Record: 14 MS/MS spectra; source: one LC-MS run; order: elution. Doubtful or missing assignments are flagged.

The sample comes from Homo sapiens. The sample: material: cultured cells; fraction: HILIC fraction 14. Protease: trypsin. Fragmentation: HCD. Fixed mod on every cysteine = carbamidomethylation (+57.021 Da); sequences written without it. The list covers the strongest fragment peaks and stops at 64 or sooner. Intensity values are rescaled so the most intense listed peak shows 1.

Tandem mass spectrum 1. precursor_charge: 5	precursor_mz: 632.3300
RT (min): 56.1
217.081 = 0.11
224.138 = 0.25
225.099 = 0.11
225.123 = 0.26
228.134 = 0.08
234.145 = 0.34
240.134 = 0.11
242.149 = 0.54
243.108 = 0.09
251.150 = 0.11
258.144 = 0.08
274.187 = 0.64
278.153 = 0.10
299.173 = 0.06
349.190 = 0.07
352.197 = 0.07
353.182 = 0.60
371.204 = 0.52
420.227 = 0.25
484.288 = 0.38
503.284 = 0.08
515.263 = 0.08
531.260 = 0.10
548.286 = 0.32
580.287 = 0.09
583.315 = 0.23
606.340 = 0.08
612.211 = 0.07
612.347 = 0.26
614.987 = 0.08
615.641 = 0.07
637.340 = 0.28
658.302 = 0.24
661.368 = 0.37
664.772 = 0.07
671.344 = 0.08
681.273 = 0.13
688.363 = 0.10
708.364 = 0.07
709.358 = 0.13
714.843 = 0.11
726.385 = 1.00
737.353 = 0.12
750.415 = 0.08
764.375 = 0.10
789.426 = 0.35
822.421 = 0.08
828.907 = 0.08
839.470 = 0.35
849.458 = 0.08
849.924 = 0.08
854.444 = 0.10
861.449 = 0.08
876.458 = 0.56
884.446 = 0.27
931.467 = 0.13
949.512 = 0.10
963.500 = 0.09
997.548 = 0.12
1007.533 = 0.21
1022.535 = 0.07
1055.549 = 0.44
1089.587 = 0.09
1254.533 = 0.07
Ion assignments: y2 at 234.145; y3 at 371.204; y4 at 484.288; y5 at 612.347; y6 at 726.385; y7 at 839.470; y9 at 1055.549; b2 at 242.149; y6-NH3 at 709.358; b2-H2O at 224.138; b2-NH3 at 225.123; b3-H2O at 352.197; b3-NH3 at 353.182; int SE at 217.081; int HS at 225.099; int IN at 228.134; int EK-H2O at 240.134; int NQ at 243.108; int LH at 251.150; int EK at 258.144; int GLQ at 299.173
Putative IDs:
- QLQQQREEKEQHGLQLQSEINQLHSK at M+1 | favoured, 80%

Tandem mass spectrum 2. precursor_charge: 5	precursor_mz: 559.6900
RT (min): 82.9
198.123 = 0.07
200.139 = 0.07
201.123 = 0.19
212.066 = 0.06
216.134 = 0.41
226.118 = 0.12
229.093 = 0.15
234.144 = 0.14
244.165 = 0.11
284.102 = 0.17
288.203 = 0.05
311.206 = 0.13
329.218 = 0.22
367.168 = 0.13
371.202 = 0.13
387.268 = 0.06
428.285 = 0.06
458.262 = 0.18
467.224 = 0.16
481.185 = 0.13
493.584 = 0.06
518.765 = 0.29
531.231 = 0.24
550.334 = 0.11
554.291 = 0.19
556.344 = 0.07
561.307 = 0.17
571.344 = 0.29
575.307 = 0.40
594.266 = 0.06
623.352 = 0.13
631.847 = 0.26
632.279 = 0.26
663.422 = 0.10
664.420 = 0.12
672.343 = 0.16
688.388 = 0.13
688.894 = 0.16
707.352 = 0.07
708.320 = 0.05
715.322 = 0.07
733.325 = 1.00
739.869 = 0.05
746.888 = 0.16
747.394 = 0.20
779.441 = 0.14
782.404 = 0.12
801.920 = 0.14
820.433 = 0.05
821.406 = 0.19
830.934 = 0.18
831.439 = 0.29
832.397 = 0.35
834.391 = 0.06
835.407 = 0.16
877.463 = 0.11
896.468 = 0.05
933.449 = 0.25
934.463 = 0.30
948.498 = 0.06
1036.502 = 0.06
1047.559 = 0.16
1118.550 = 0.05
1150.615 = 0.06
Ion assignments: y2 at 234.144; y3 at 371.202; y4 at 531.231; y5 at 632.279; y6 at 733.325; y6++ at 367.168; y7 at 832.397; y8 at 933.449; y8++ at 467.224; b2 at 216.134; b3 at 329.218; b4 at 428.285; b6 at 556.344; b10++ at 518.765; b11++ at 575.307; b12++ at 631.847; b13++ at 688.388; y6-H2O at 715.322; b2-H2O at 198.123; b3-H2O at 311.206; int TV at 201.123; int GAP at 226.118; int NN at 229.093; int PMHD at 481.185; int PMHDL at 594.266; int PMHDLL at 707.352; b13++ M+1 at 688.894
Putative IDs:
- SKIVGAPMHDLLLWNNATVTTCHSK at M+1 | probable, 90%

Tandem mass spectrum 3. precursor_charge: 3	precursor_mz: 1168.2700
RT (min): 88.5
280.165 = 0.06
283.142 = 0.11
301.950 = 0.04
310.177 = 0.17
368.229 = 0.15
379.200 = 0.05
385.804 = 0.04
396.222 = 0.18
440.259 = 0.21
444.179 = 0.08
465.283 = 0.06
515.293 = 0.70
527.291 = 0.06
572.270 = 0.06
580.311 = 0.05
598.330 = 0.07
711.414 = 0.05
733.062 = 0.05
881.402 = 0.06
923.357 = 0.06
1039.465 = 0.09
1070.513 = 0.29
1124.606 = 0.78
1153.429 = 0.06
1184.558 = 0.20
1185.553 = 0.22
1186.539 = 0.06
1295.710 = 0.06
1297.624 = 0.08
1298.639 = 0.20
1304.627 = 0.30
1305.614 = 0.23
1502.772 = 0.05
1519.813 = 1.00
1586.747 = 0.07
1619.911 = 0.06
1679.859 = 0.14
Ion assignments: y4 at 440.259; y5 at 527.291; y6 at 598.330; y7 at 711.414; y11 at 1124.606; y15 at 1519.813; b8 at 881.402; b10 at 1039.465; b13 at 1304.627; b16 at 1586.747; y6-H2O at 580.311; y15-NH3 at 1502.772; int PQG at 283.142; int QGPL at 396.222
Putative IDs:
- VSGEEELHTGPPAPQGPLSVPQGLPTQSLASPPAR at M+1 | probable, 90%

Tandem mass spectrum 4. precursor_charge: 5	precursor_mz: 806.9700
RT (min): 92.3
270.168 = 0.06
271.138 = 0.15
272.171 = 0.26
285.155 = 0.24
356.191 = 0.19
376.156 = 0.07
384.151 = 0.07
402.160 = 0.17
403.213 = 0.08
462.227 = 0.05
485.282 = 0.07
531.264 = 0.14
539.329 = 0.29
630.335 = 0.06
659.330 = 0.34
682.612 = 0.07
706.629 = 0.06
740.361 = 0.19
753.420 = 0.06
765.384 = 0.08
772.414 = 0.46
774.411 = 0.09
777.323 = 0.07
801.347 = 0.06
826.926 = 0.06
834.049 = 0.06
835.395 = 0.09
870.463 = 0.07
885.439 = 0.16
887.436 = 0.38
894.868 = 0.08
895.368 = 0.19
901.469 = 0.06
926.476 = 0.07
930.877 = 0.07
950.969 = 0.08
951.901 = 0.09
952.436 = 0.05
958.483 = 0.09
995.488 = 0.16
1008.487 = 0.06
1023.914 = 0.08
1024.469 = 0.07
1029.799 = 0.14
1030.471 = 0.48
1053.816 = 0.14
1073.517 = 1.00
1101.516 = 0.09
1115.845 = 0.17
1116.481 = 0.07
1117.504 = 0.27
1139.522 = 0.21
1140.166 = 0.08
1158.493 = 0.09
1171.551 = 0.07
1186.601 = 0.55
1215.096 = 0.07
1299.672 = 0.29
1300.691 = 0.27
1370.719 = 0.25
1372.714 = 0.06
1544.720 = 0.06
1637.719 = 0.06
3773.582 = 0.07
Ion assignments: y2 at 272.171; y3 at 403.213; y4 at 531.264; y5 at 659.330; y6 at 772.414; y7 at 887.436; y8 at 1073.517; y9 at 1186.601; y10 at 1299.672; y11 at 1370.719; y26+++ at 1029.799; y17-H2O++ at 995.488
Putative IDs:
- ACVN(deam)GIAWAPHSSCHICTAADDHQALIWDIQQMPR | favoured, 80%

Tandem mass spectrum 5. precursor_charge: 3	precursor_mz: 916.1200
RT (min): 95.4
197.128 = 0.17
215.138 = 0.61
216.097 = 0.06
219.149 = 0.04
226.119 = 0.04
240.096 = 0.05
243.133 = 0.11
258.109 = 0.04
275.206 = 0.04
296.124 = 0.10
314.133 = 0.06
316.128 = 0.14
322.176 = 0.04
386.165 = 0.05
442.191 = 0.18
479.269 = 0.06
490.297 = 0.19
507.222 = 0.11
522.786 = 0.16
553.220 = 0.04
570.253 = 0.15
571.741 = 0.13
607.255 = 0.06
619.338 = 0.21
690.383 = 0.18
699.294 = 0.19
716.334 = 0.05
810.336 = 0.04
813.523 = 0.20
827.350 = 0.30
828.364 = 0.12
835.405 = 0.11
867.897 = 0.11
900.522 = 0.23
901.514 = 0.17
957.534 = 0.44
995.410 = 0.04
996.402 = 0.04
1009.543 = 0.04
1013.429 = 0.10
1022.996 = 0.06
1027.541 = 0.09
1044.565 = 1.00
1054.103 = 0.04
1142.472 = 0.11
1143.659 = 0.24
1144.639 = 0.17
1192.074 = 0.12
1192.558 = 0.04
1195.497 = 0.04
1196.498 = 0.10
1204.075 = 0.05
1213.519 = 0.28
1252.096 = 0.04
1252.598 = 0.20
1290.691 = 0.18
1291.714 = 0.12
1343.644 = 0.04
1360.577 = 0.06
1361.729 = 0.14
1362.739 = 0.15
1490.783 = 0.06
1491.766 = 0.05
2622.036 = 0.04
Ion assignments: y2 at 275.206; y4 at 490.297; y5 at 619.338; y6 at 690.383; y8 at 900.522; y9 at 957.534; y9++ at 479.269; y10 at 1044.565; y10++ at 522.786; y12 at 1290.691; y13 at 1361.729; y14 at 1490.783; y22++ at 1252.096; b2 at 243.133; y10-NH3 at 1027.541; y18-NH3++ at 1022.996; b3-H2O at 322.176; a2 at 215.138; int TN at 216.097; int EQ-H2O at 240.096; int EQ at 258.109; int PSE-H2O at 296.124; int PSE at 314.133; int WE at 316.128; int EQQ at 386.165; int PSEQ at 442.191; int PSEQQ at 570.253; int PSEQQE at 699.294; y22++ M+1 at 1252.598; y13 M+1 at 1362.739
Putative IDs:
- ELPSEQQEQWEAFVSGPLAETNKK at M+1 | favoured, 80%

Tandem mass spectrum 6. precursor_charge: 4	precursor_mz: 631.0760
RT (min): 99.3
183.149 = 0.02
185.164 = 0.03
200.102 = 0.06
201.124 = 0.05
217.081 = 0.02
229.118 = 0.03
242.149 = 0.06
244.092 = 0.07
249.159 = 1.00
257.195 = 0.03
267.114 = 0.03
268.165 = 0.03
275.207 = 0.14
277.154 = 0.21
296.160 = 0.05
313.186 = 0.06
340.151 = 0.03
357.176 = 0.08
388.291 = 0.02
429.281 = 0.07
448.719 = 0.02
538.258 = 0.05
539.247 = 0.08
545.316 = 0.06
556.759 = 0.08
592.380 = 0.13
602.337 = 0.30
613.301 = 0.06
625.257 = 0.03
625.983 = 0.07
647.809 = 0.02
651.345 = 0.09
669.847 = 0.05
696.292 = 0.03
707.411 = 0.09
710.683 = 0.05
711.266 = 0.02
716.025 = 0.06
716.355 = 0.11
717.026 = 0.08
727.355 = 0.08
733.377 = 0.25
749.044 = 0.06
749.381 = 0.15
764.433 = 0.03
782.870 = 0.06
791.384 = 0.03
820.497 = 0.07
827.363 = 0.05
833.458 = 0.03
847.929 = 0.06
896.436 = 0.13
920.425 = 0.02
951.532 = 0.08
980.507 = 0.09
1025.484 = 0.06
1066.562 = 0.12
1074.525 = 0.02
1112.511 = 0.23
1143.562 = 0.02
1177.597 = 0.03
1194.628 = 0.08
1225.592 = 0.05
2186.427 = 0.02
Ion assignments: y2 at 275.207; y3 at 388.291; y5 at 592.380; y6 at 707.411; y7 at 820.497; y8 at 951.532; y9 at 1066.562; y10 at 1194.628; y19+++ at 716.025; y20+++ at 749.044; b2 at 277.154; y2-H2O at 257.195; y10-NH3 at 1177.597; a2 at 249.159; int LQD at 357.176; y19+++ M+1 at 716.355; y20+++ M+1 at 749.381
Putative IDs:
- YIVN(deam)GSHEANKLQDMLDGFIKK | favoured, 70%
- YIVNGSHEAN(deam)KLQDMLDGFIKK | outside chance, 15%
- YIVNGSHEANKLQDMLDGFIKK at M+1 | outside chance, 5%

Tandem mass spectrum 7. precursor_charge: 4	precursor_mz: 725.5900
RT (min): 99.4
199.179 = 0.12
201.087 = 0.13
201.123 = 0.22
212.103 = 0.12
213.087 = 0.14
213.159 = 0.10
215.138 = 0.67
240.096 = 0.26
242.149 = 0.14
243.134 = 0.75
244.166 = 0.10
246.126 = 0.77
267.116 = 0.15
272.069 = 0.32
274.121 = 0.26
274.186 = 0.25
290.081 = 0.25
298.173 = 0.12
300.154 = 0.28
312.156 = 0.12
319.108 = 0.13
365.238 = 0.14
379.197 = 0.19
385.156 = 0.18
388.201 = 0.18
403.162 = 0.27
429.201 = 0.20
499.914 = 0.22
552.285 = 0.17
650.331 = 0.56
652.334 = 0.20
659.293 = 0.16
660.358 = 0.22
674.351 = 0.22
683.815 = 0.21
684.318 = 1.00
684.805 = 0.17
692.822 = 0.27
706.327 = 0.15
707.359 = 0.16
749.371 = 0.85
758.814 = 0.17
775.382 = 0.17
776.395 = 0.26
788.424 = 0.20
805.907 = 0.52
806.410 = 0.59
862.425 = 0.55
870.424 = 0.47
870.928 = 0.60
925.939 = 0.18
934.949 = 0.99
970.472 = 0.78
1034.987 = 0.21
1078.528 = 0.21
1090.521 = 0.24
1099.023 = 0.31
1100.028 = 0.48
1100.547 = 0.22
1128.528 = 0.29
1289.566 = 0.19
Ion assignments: y2 at 274.186; y5 at 660.358; y6 at 775.382; y6++ at 388.201; y7 at 862.425; y9 at 1128.528; y11++ at 692.822; y12++ at 749.371; y12+++ at 499.914; y13++ at 805.907; y14++ at 870.424; y15++ at 934.949; y16++ at 970.472; y18++ at 1099.023; b3 at 300.154; b4 at 429.201; y6-H2O++ at 379.197; y11-H2O++ at 683.815; y11-NH3++ at 684.318; y15-H2O++ at 925.939; y18-NH3++ at 1090.521; int AE at 201.087; int LE-CO at 215.138; int IQ at 242.149; int LE at 243.134; int CL-CO at 246.126; int EC-H2O at 272.069; int CL at 274.121; int EC at 290.081; int LEC-H2O at 385.156; int LEC at 403.162; y13++ M+1 at 806.410; y14++ M+1 at 870.928
Putative IDs:
- DALECLEQAEEIIQQEHSDKEEVR at M+1 | probable, 85%
- DALECLEQ(deam)AEEIIQQEHSDKEEVR | outside chance, 5%
The 1 Da shift has two readings: isotope or deamidation.

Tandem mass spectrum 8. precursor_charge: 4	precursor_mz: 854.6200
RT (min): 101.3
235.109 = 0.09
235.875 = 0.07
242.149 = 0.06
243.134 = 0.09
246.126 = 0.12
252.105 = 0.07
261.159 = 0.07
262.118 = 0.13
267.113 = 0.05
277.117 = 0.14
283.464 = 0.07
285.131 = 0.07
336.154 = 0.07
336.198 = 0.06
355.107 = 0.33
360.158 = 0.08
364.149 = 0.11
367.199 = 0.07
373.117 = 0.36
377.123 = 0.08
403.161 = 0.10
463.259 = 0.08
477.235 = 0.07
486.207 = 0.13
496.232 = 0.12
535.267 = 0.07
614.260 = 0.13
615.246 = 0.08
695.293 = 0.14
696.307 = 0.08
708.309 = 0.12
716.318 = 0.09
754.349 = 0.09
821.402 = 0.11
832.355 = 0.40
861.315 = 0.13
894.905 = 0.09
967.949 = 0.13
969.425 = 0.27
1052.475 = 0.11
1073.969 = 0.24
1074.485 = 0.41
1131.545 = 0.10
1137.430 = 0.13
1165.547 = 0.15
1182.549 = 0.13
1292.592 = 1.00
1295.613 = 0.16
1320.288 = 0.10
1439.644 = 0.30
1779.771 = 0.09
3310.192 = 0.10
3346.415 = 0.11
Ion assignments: y4 at 535.267; y5 at 695.293; y6 at 832.355; y10 at 1292.592; y11 at 1439.644; y14++ at 894.905; y17++ at 1074.485; y18+++ at 754.349; b3-NH3 at 373.117; b4-NH3 at 486.207; b5-H2O at 614.260; b5-NH3 at 615.246; b7-H2O at 861.315; b9-H2O at 1137.430; int SF at 235.109; int LE at 243.134; int FE at 277.117; int PDF at 360.158; int SFE at 364.149; int SFEI at 477.235
Putative IDs:
- QTCLECSFEIPDFPN(deam)HFPTYVHCSLCR | favoured, 80%
- QTCLECSFEIPDFPNHFPTYVHCSLCR at M+1 | outside chance, 10%

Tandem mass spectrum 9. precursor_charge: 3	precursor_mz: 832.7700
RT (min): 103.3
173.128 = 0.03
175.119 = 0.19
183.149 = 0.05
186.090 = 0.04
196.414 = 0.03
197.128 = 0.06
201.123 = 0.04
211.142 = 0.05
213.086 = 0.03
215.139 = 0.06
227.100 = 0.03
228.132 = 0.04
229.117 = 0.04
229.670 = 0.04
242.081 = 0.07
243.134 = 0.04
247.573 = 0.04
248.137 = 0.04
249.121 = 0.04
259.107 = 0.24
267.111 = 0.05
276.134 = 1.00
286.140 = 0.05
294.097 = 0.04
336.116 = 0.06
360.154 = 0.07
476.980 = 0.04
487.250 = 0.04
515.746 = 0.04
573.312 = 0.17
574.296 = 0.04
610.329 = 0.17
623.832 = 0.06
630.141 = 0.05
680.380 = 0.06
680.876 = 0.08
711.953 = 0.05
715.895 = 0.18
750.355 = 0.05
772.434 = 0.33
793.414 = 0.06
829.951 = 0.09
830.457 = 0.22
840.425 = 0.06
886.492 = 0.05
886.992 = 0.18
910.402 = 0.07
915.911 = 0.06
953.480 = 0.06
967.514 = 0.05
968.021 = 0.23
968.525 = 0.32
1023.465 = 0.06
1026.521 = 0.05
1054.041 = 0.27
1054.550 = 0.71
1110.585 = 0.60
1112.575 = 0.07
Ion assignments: y1 at 175.119; y6 at 610.329; y11++ at 573.312; y12++ at 623.832; y13++ at 680.380; y14++ at 715.895; y15++ at 772.434; y16++ at 829.951; y17++ at 886.492; y18++ at 968.021; y20++ at 1054.041; y21++ at 1110.585; b2 at 276.134; b2-NH3 at 259.107; a2 at 248.137; int IT-H2O at 197.128; int LD-CO at 201.123; int IT at 215.139; int LD at 229.117; int IGD at 286.140; int GDY at 336.116; y13++ M+1 at 680.876; y16++ M+1 at 830.457; y17++ M+1 at 886.992; y18++ M+1 at 968.525; y20++ M+1 at 1054.550
Putative IDs:
- FQIGDYLDIAITPPNRAPPPSGR at M+1 | probable, 90%

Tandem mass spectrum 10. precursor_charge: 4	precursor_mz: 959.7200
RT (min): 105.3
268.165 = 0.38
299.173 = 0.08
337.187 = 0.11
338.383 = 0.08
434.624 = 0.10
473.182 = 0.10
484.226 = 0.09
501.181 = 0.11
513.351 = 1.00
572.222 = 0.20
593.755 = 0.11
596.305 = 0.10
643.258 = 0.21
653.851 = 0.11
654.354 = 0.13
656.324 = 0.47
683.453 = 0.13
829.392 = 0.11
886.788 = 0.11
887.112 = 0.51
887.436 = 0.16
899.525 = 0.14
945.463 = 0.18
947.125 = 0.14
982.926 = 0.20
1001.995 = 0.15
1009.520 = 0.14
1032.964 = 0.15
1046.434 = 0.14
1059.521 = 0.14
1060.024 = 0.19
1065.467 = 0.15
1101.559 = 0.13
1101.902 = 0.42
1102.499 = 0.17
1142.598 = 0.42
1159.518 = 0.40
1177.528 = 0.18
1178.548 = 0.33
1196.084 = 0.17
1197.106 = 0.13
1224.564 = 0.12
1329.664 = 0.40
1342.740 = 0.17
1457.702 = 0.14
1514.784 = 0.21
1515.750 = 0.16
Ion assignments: y4 at 513.351; y6 at 683.453; y8 at 899.525; y10 at 1142.598; y12 at 1342.740; y14 at 1514.784; y17++ at 945.463; y18++ at 1001.995; y19++ at 1059.521; y22++ at 1196.084; y25++ at 1329.664; y25+++ at 886.788; b12 at 1177.528; b11-H2O at 1046.434; b12-H2O at 1159.518; int GLP at 268.165; y19++ M+1 at 1060.024
Putative IDs:
- LGTTAGQMCSGLPGLSSVDINNFGDSINESEGIPLKR at M+1 | probable, 90%

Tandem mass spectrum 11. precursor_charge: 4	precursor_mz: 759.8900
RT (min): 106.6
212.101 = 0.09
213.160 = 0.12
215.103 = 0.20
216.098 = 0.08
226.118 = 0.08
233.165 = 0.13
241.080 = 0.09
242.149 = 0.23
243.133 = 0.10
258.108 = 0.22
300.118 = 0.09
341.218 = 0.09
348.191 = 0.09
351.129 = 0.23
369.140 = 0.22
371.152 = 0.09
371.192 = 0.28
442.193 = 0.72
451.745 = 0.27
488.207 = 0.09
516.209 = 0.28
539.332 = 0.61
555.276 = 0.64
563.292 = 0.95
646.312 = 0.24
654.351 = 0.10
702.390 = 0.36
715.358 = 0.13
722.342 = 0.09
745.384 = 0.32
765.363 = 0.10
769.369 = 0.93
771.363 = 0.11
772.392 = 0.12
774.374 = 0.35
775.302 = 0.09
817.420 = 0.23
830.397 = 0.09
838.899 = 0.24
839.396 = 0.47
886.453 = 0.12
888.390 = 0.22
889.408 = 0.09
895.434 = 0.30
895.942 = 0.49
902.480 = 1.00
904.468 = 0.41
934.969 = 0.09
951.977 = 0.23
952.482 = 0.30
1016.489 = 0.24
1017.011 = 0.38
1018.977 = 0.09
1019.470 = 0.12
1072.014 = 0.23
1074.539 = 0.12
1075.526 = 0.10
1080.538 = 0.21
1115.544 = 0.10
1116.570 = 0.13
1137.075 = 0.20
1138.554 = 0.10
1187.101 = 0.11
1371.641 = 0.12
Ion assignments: y5 at 563.292; y8 at 902.480; y8++ at 451.745; y10 at 1074.539; y14++ at 774.374; y15++ at 838.899; y16++ at 895.434; y17++ at 951.977; y18++ at 1016.489; y19++ at 1080.538; y20++ at 1137.075; b2 at 216.098; b24+++ at 886.453; y13-NH3++ at 722.342; y14-H2O++ at 765.363; y15-NH3++ at 830.397; y19-NH3++ at 1072.014; b3-NH3 at 300.118; b6-H2O at 646.312; b7-H2O at 745.384; b10-NH3 at 1116.570; int VLQ at 341.218; int SFL at 348.191; int LQE at 371.192; y15++ M+1 at 839.396; y16++ M+1 at 895.942; y17++ M+1 at 952.482
Putative IDs:
- QSTSFLVLQEILESEEKGDPNKPSGFR at M+1 | probable, 90%

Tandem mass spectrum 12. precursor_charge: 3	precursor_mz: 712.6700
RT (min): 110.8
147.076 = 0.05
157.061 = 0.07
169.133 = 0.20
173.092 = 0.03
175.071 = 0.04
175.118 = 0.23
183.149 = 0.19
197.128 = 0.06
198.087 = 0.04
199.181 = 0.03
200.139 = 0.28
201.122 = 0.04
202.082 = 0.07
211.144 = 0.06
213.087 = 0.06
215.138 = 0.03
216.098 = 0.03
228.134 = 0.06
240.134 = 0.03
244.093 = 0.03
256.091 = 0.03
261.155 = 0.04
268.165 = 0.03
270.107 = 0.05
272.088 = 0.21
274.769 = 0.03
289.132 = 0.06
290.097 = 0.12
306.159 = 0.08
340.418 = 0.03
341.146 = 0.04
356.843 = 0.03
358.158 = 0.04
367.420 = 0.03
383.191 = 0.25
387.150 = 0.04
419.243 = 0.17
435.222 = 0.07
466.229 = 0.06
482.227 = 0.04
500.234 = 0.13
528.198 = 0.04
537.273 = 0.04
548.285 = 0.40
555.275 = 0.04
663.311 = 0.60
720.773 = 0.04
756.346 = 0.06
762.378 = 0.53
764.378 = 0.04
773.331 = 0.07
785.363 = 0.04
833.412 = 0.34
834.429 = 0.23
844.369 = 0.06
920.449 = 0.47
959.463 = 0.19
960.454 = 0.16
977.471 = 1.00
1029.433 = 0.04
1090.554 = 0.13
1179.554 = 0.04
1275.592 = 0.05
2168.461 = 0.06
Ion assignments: y1 at 175.118; y2 at 306.159; y3 at 419.243; y4 at 548.285; y5 at 663.311; y6 at 762.378; y7 at 833.412; y8 at 920.449; y9 at 977.471; y10 at 1090.554; b2 at 175.071; b3 at 290.097; b4 at 387.150; b5 at 500.234; b8 at 773.331; b9 at 844.369; y2-NH3 at 289.132; y9-H2O at 959.463; y9-NH3 at 960.454; y10-NH3++ at 537.273; b2-H2O at 157.061; b3-H2O at 272.088; b5-H2O at 482.227; a2 at 147.076; int TA at 173.092; int PL-CO at 183.149; int GSA-H2O at 198.087; int NL-CO at 200.139; int SN at 202.082; int PL at 211.144; int DP at 213.087; int GSA at 216.098; int NL at 228.134; int PLG at 268.165; int DEL at 358.158; int DPLG at 383.191; int PLGDTA at 555.275
Putative IDs:
- SSDPLGDTASNLGSAVDELMR at M+1 | probable, 90%

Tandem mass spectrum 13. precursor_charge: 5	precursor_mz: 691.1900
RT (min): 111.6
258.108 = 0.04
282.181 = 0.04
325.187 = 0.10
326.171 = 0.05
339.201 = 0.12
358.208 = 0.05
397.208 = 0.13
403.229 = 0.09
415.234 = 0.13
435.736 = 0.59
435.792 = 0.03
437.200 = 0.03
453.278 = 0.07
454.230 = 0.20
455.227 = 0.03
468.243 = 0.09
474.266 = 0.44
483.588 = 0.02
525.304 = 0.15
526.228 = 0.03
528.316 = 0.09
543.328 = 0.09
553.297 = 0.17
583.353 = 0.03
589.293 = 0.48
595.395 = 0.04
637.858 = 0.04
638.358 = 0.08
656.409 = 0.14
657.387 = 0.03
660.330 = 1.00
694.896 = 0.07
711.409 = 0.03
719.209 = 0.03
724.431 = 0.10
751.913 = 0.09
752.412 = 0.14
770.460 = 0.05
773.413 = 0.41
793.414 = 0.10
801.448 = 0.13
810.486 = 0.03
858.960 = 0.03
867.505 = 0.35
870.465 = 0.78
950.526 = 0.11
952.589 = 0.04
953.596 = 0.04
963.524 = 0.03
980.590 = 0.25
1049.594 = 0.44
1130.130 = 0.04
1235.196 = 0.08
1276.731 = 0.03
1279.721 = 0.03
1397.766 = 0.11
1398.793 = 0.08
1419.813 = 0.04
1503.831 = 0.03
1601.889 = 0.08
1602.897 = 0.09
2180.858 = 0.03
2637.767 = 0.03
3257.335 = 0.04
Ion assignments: y3 at 403.229; y4 at 474.266; y5 at 589.293; y6 at 660.330; y7 at 773.413; y8 at 870.465; y8++ at 435.736; y13 at 1397.766; b5 at 595.395; b6 at 724.431; b8 at 950.526; b9 at 1049.594; b9++ at 525.304; b11++ at 637.858; b13++ at 751.913; b14 at 1601.889; b14++ at 801.448; b22++ at 1235.196; int QE at 258.108; int PLA at 282.181; int VPQ at 325.187; int PEV at 326.171; int PIQ at 339.201; int PLAD at 397.208; int PIFG at 415.234; int EVPQ at 454.230; int PIQE at 468.243; int PIFGI at 528.316; int PQIDV at 553.297; b13++ M+1 at 752.412; b14 M+1 at 1602.897
Putative IDs:
- KKPIQEPEVPQIDVPN(deam)LKPIFGIPLADAVER | probable, 90%
- KKPIQEPEVPQIDVPNLKPIFGIPLADAVER at M+1 | outside chance, 5%

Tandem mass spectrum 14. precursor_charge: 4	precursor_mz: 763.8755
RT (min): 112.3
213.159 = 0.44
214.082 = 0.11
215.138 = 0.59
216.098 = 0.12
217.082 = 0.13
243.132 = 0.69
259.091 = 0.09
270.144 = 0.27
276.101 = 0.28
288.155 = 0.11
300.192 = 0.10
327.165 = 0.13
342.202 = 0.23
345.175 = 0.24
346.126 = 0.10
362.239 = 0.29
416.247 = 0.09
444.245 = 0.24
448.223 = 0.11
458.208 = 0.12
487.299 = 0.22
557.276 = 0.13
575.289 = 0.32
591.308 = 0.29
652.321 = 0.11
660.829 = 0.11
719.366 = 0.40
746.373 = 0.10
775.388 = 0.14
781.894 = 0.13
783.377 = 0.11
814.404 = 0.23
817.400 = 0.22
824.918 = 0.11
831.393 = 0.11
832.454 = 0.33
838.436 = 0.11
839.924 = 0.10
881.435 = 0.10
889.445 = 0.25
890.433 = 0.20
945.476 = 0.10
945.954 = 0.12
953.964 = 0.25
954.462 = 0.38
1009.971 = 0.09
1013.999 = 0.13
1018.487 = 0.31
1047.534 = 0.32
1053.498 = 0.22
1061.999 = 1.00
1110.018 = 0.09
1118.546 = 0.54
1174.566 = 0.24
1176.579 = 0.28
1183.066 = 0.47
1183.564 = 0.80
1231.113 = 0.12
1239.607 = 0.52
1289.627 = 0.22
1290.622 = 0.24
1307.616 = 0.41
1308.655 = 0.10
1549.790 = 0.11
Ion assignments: y3 at 362.239; y5 at 591.308; y6 at 719.366; y7 at 832.454; y9 at 1047.534; y10 at 1176.579; y11 at 1307.616; y13 at 1549.790; y13++ at 775.388; y14++ at 824.918; y15++ at 889.445; y16++ at 953.964; y17++ at 1018.487; y18++ at 1061.999; y19++ at 1118.546; y20++ at 1183.066; y21++ at 1239.607; b3 at 276.101; b6 at 575.289; b8 at 817.400; y11-H2O at 1289.627; y17-NH3++ at 1009.971; y18-NH3++ at 1053.498; y19-NH3++ at 1110.018; y20-NH3++ at 1174.566; y21-NH3++ at 1231.113; b5-H2O at 458.208; b6-H2O at 557.276; int LV at 213.159; int IE-CO at 215.138; int SQ at 216.098; int SE at 217.082; int IE at 243.132; int EE at 259.091; int SSL-H2O at 270.144; int SSL at 288.155; int SLV at 300.192; int VIE at 342.202; int GSSL at 345.175; int SEE at 346.126; y16++ M+1 at 954.462; y20++ M+1 at 1183.564; y11-H2O M+1 at 1290.622
Putative IDs:
- MGSSLVIEISEEEVNKMESQLQNDSKK | secure, 99%